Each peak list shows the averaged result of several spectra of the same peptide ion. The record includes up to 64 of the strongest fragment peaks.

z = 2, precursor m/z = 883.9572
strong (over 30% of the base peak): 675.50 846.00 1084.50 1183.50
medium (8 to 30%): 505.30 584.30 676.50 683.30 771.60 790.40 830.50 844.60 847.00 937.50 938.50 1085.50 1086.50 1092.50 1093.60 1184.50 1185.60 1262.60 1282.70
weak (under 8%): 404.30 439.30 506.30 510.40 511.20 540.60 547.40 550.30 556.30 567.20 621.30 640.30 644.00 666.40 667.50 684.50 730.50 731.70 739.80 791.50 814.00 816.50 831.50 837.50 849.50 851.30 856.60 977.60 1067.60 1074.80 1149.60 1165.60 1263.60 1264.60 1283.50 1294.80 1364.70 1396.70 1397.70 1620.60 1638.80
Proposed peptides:
1. KGNANVVFFDGITAGEK: 0.99
Molecular formula: C79H123N21O25 | Calculated monoisotopic mass: 1765.8999 Da | Share of listed intensity explained: 58% | Bond coverage: 11 of 16 | Order taken from the database: G2-A4, A14-K17
Fragment assignments: 1183.50 y11; 1084.50 y10; 675.50 y7; 1184.50 y11 isotope; 1092.50 b10; 1085.50 y10 isotope; 937.50 y9; 790.40 y8; 584.30 b6; 683.30 b7; 1093.60 b10 isotope; 676.50 y7 isotope; 1262.60 b12; 938.50 y9 isotope; 830.50 b8; 1282.70 y12; 505.30 y5; 977.60 b9; 1263.60 b12 isotope; 1396.70 y13; 567.20 b6-NH3; 404.30 y4; 1149.60 b11; 1283.50 y12 isotope; 1165.60 y11-H2O; 666.40 b7-NH3; 831.50 b8 isotope; 1067.60 y10-NH3; 1638.80 y16; 1397.70 y13 isotope; 506.30 y5 isotope; 556.30 a6

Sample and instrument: organism=Escherichia coli. Which fragmentation method? CID. Fragments were measured at unit resolution, so match them within 0.5 m/z.